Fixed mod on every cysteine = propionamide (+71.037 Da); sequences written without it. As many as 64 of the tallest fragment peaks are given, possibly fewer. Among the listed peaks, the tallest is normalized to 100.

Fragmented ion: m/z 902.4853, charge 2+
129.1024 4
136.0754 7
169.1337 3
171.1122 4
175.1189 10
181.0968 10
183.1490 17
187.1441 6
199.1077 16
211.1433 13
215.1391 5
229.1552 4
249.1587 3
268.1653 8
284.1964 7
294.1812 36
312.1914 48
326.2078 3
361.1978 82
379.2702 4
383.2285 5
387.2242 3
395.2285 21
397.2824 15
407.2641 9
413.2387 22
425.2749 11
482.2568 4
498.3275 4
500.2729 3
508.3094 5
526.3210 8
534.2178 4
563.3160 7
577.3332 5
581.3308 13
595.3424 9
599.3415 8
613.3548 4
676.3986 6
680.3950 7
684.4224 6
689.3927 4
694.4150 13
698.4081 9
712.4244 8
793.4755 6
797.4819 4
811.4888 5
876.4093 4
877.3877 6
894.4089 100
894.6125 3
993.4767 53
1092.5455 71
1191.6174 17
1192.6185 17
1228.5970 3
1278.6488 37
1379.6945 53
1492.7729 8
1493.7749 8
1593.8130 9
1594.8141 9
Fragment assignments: imm(Y) at 136.0754 | internal PT-CO at 171.1122 | y1 at 175.1189 | internal PT-H2O at 181.0968 | a2 at 183.1490 | internal TI-CO at 187.1441 | internal PT at 199.1077 | b2 at 211.1433 | internal TI at 215.1391 | a3 at 284.1964 | b3-H2O at 294.1812 | b3 at 312.1914 | y2 at 361.1978 | internal TSVV at 387.2242 | a4 at 397.2824 | b4-H2O at 407.2641 | internal PTIT at 413.2387 | b4 at 425.2749 | a5 at 498.3275 | internal PTITS at 500.2729 | b5-H2O at 508.3094 | b5 at 526.3210 | internal PTGYD at 534.2178 | b6-H2O at 595.3424 | internal PTITSV at 599.3415 | b6 at 613.3548 | b7-H2O at 694.4150 | b7 at 712.4244 | b8-H2O at 793.4755 | b8 at 811.4888 | y7-NH3 at 877.3877 | y7 at 894.4089 | y8 at 993.4767 | y9 at 1092.5455 | y10 at 1191.6174 | y10 M+1 at 1192.6185 | y11 at 1278.6488 | y12 at 1379.6945 | y13 at 1492.7729 | y13 M+1 at 1493.7749 | y14 at 1593.8130 | y14 M+1 at 1594.8141
ID: LPTITSVVVPTGYDWR
Estimated probability: 99%
Modified residues: none; Theoretical neutral mass: 1802.9567 Da; Precursor mass error: -0.4 ppm; Explained intensity: 86%; From protein: Alanine--glyoxylate aminotransferase (AGXT, A7MBF1); Protein positions: 340-355; Taxon: Bos taurus; Measured neutral mass: 1802.956 Da

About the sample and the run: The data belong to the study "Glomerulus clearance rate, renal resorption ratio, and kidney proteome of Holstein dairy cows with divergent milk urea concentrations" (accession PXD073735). Organism: Bos taurus. Sample conditions: strain: German Holstein; material: kidney cortex and medulla; medium: total mixed ration, 15% crude protein. Digestion enzyme: trypsin. The peptides were measured on Q Exactive HF.